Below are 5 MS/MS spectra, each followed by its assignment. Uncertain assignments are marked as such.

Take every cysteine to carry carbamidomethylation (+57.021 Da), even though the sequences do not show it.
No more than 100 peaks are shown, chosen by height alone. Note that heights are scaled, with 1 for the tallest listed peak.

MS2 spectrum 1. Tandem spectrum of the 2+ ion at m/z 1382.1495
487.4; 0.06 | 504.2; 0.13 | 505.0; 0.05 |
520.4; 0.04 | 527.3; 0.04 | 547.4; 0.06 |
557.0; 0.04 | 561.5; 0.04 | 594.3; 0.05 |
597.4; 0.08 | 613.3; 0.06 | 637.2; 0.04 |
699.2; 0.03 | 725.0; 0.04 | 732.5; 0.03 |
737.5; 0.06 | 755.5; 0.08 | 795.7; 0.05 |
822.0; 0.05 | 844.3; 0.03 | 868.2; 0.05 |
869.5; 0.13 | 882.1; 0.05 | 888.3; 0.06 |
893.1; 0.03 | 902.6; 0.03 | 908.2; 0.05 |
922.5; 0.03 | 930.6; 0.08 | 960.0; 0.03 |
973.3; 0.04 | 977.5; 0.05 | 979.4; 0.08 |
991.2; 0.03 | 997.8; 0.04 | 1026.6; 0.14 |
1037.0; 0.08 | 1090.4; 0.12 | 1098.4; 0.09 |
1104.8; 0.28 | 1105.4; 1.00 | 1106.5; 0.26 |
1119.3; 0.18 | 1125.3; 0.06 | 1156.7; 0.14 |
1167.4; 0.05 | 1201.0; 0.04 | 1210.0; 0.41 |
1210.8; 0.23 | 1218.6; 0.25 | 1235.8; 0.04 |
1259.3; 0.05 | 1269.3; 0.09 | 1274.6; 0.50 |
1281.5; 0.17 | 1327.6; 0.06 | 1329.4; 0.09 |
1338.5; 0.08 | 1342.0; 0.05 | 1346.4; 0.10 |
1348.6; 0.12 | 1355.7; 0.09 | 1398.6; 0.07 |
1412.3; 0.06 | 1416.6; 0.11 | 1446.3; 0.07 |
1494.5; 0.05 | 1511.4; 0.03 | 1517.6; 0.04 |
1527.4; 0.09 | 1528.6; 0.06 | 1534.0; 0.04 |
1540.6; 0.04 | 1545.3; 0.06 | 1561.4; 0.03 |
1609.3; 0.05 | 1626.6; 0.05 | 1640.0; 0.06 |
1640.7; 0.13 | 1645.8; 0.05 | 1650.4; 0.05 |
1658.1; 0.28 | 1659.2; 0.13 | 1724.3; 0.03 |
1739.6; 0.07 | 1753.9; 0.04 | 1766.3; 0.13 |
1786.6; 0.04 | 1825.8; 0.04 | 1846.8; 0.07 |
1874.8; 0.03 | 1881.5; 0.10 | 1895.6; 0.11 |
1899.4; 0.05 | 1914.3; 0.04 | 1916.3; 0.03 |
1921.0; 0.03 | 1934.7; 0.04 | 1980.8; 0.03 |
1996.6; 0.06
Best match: SQEPLPDDDE[Methyl]EFELPEFVEPFLK [0.45] / SQEPLPDDDEE[Methyl]FELPEFVEPFLK [0.45]
Annotation, assuming the first: 504.2 is y4+, 979.4 is b9-H2O+, 1104.8 is y18++, 1105.4 is y9+, 1106.5 is y9+ M+1, 1210.0 is y20++, 1218.6 is y10+, 1269.3 is b11+, 1274.6 is y21++, 1338.5 is y22++, 1416.6 is b12+, 1527.4 is b13-H2O+, 1640.7 is b14-H2O+

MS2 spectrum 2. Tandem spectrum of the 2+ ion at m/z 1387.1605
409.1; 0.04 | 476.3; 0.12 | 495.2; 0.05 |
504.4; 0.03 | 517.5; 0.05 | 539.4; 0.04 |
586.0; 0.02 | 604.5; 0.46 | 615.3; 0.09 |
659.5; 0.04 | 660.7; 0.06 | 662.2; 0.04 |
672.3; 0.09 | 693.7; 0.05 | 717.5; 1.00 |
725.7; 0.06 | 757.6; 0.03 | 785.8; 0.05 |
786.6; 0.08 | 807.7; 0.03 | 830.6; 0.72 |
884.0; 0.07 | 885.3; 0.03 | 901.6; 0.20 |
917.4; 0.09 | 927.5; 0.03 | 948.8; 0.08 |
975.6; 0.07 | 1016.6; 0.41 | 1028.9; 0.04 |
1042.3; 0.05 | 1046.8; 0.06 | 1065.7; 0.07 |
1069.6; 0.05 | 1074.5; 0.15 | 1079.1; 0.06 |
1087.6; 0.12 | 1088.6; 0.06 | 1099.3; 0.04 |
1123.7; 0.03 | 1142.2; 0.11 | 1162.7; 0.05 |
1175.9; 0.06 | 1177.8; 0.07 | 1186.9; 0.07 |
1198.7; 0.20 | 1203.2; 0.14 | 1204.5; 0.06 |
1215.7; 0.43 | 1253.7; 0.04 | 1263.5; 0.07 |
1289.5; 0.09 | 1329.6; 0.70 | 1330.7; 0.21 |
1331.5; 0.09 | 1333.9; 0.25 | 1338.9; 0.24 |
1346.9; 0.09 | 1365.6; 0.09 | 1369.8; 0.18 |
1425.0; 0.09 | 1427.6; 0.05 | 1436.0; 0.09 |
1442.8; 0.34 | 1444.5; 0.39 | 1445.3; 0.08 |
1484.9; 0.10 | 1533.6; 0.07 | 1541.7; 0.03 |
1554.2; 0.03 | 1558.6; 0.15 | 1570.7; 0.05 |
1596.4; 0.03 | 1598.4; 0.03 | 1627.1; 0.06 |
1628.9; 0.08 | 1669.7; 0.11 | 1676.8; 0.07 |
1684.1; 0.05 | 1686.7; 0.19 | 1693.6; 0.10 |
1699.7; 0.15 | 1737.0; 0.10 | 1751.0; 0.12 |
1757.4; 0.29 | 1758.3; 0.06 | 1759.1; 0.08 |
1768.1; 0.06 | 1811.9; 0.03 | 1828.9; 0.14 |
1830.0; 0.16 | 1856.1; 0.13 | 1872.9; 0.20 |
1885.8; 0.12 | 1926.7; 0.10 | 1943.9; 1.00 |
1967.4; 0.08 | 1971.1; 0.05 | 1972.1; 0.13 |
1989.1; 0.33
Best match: [Delta:H(2)C(2)]-LQM[Oxidation]EAGLCEEQLNQADALLQSDVR [0.90]
Annotation: 476.3 is y4+, 604.5 is y5+, 615.3 is b5+, 672.3 is b6+, 717.5 is y6+, 757.6 is a7+, 830.6 is y7+, 901.6 is y8+, 917.4 is a8+, 927.5 is b8-H2O+, 1016.6 is y9+, 1069.6 is y10-H2O+, 1074.5 is b9+, 1087.6 is y10+, 1088.6 is y10+ M+1, 1198.7 is y11-NH3+, 1215.7 is y11+, 1253.7 is y22++, 1329.6 is y12+, 1330.7 is y12+ M+1, 1425.0 is y13-H2O+, 1427.6 is b12-NH3+, 1442.8 is y13+, 1444.5 is b12+, 1541.7 is b13-NH3+, 1558.6 is b13+, 1669.7 is b14-NH3+, 1686.7 is b14+, 1699.7 is y15+, 1811.9 is y16-NH3+, 1828.9 is y16+, 1830.0 is y16+ M+1, 1872.9 is b16+, 1926.7 is b17-NH3+, 1943.9 is b17+, 1972.1 is y17-NH3+, 1989.1 is y17+

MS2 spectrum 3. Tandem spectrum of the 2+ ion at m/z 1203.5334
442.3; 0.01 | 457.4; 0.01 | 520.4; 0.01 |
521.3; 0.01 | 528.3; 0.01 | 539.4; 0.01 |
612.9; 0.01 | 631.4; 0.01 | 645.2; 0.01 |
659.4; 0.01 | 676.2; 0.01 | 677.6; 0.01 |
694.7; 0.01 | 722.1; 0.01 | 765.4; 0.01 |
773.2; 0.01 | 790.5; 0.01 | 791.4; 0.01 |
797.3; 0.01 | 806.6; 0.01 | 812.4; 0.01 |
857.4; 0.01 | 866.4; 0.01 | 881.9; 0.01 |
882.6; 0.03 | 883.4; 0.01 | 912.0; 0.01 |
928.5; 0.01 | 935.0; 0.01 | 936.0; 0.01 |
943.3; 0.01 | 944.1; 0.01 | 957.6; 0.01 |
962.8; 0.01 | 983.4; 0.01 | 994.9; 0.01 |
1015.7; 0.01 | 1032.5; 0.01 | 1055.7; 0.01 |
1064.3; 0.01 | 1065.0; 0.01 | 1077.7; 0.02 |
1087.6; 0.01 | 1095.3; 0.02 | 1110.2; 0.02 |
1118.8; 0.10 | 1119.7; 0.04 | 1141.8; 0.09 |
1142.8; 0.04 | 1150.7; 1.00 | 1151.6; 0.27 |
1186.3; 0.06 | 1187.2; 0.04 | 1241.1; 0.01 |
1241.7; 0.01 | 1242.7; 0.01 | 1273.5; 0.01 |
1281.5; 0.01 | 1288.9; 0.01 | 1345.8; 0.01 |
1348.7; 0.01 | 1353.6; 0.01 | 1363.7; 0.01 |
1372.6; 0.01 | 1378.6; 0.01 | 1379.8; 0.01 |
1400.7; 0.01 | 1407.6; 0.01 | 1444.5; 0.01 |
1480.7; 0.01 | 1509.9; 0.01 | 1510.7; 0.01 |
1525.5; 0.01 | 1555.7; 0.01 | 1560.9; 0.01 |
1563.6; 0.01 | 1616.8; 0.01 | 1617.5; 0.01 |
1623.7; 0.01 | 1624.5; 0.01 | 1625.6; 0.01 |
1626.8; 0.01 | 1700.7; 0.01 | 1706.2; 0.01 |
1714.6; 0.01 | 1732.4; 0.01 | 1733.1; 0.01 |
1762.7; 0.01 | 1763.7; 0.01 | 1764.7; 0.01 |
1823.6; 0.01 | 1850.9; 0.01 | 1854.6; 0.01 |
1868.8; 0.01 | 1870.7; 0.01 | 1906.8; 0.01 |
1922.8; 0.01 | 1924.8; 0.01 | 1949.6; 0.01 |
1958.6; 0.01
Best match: unknown

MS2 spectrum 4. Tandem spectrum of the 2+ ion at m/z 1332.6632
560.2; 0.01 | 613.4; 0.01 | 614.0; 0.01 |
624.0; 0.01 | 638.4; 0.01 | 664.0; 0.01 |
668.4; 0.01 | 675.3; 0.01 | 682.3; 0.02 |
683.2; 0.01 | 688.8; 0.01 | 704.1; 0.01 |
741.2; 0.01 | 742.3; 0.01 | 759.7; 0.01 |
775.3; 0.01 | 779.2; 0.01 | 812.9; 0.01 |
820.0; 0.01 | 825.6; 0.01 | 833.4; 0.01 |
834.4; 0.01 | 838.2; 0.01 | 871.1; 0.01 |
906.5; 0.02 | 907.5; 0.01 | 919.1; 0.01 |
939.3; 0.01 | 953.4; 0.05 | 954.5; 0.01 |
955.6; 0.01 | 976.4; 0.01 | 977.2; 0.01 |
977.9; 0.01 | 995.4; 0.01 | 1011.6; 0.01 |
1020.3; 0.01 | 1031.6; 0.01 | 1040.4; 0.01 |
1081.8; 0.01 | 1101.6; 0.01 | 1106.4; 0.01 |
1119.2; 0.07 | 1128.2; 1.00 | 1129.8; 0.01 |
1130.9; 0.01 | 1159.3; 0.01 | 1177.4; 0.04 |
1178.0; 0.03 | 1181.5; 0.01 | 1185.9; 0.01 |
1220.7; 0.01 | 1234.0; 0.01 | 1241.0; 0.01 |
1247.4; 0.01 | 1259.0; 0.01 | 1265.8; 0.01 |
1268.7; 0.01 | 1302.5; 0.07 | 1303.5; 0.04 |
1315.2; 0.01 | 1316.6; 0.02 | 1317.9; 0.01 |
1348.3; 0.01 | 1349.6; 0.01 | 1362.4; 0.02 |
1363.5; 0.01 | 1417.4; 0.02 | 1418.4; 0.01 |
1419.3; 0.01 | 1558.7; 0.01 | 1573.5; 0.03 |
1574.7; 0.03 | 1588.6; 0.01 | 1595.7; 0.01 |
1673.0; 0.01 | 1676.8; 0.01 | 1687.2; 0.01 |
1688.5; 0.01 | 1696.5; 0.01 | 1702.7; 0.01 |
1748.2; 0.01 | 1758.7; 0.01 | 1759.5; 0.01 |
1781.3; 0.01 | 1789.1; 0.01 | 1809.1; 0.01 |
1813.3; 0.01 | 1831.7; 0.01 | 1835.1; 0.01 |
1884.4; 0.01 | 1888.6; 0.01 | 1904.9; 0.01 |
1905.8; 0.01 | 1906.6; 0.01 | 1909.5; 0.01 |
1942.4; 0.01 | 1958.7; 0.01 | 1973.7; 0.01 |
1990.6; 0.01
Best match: FYVPPTQE[Methyl]DGVDPVEAFAQNVLSK [0.30] / FYVPPTQED[Methyl]GVDPVEAFAQNVLSK [0.10]
Annotation, assuming the first: 906.5 is y8+, 907.5 is y8+ M+1, 1128.2 is y21++, 1177.4 is y22++, 1302.5 is y12+, 1303.5 is y12+ M+1, 1362.4 is b12+, 1363.5 is b12+ M+1, 1417.4 is y13+, 1418.4 is y13+ M+1, 1573.5 is y15+

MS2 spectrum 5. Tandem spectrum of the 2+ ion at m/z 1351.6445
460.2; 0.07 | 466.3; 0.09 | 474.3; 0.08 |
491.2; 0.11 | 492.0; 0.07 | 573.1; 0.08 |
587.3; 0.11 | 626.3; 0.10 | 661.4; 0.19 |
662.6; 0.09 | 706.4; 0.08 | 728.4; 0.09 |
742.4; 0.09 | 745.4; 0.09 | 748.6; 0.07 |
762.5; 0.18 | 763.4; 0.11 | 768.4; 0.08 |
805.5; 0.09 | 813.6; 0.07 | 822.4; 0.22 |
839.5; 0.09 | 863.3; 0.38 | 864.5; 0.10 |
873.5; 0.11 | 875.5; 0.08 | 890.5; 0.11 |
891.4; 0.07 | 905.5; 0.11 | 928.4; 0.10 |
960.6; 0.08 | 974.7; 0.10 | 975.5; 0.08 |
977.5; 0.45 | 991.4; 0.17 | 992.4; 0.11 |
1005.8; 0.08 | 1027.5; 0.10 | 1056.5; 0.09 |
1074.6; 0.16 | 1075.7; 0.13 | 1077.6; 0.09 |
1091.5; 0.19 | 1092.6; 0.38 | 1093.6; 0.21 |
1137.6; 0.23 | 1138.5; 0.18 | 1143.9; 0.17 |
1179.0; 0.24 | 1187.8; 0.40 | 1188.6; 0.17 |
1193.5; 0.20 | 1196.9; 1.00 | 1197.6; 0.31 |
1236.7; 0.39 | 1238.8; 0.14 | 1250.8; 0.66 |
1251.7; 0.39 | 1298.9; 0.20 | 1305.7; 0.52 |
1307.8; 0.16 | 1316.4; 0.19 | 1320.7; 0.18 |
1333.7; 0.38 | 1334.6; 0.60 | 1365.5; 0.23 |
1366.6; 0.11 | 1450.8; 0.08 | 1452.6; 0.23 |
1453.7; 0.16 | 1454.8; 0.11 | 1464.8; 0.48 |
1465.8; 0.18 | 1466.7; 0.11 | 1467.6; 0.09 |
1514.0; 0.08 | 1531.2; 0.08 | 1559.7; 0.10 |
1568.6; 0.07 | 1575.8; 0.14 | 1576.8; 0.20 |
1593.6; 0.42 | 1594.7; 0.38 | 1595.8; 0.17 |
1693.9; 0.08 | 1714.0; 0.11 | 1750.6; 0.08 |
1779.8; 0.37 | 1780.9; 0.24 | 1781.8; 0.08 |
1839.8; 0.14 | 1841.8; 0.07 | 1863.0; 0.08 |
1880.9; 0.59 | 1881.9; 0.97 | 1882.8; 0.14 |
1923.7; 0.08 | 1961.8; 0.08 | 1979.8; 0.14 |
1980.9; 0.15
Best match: YFPDVTVTWEVDGTTQTTGIE[Methyl]NSK [0.85]
Annotation: 474.3 is y4-NH3+, 491.2 is y4+, 587.3 is y5-NH3+, 661.4 is y6+, 662.6 is y6+ M+1, 706.4 is b6-NH3+, 745.4 is y7-NH3+, 762.5 is y7+, 763.4 is y7+ M+1, 822.4 is b7+, 863.3 is y8+, 864.5 is y8+ M+1, 890.5 is y16++, 905.5 is b8-H2O+, 991.4 is y9+, 992.4 is y9+ M+1, 1074.6 is y10-H2O+, 1075.7 is y10-H2O+ M+1, 1091.5 is b9-H2O+, 1092.6 is y10+, 1093.6 is y10+ M+1, 1193.5 is y11+, 1196.9 is y22++, 1238.8 is b10+, 1250.8 is y12+, 1251.7 is y12+ M+1, 1365.5 is y13+, 1366.6 is y13+ M+1, 1452.6 is b12+, 1453.7 is b12+ M+1, 1464.8 is y14+, 1465.8 is y14+ M+1, 1575.8 is y15-H2O+, 1576.8 is y15-NH3+, 1593.6 is y15+, 1594.7 is y15+ M+1, 1693.9 is b15-H2O+, 1779.8 is y16+, 1780.9 is y16+ M+1, 1839.8 is b16+, 1863.0 is y17-H2O+, 1880.9 is y17+, 1923.7 is b17-NH3+, 1961.8 is y18-H2O+, 1979.8 is y18+, 1980.9 is y18+ M+1

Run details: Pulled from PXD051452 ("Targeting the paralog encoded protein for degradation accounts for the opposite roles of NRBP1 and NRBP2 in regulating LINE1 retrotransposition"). Species sampled: Homo sapiens. The study asks how the paralogous pseudokinases NRBP1 and NRBP2 regulate LINE1 retrotransposition. Endogenous NRBP1/2 was immunoprecipitated from MCF-7 cells with an antibody recognising both proteins and compared with a normal rabbit IgG control, in three replicates, to define the interactome. The sample was digested using trypsin. Fragments were measured at unit resolution, so match them within 0.5 m/z.